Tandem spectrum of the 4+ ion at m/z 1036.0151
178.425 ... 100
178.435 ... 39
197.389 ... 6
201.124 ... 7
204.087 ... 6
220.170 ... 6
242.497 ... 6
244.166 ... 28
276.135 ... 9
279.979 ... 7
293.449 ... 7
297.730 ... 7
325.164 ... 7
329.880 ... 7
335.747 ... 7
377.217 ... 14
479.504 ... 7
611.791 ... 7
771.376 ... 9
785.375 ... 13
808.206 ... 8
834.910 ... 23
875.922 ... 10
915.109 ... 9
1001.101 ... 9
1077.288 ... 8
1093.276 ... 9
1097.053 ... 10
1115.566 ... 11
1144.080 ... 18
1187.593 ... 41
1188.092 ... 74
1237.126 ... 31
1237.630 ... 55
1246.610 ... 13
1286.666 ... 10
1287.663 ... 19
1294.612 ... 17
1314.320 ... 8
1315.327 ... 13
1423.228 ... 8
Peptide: SLGFC(cam)DTTNKGLFQVVSGGMVLQLQQGDQVW(diox)VEKDPK - long shot; alternatively SLGFC(cam)DTTNKGLFQVVSGGM(diox)VLQLQQGDQVWVEKDPK - long shot
Positional isomers that this scan does not fully resolve.
Measured neutral mass: 4140.031 Da
Marked peaks, assuming the first: y(21)^2+ M+1 1188.092, y(22)^2+ M+1 1237.630, y(21)^2+ 1187.593, y(22)^2+ 1237.126, y(2) 244.166, b(15)^2+ 834.910, y(20)^2+ 1144.080, b(12) 1294.612, b(14)^2+ 785.375, y(19)^2+ 1115.566, y(23)^2+ 1286.666, b(16)-NH3^2+ 875.922, y(35)^3+ 1314.320, b(2) 201.124

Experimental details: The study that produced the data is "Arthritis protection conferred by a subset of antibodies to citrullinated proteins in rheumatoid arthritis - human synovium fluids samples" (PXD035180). Sample origin: Homo sapiens. The sample: material: synovial fluid, immunoprecipitated; clinical group: rheumatoid arthritis. Proteolytic enzyme: trypsin. Spectra were recorded on Orbitrap Fusion Lumos using HCD fragmentation.